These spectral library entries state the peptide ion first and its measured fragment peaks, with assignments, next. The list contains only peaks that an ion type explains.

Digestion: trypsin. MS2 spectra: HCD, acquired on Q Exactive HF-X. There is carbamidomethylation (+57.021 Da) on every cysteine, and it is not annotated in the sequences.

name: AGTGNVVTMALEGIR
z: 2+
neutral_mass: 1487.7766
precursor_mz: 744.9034
MZ: [102.057, 175.122, 345.229, 384.155, 482.241, 483.226, 500.253, 587.358, 658.400, 789.440, 890.488, 989.557, 1088.627]
i: [101, 94, 132, 229, 95, 183, 178, 104, 174, 191, 790, 1000, 188]
label: ["imm E", "y1", "y3", "b5-NH3", "b6-H2O", "b6-NH3", "b6", "y5", "y6", "y7", "y8", "y9", "y10"]
Conf.: 99%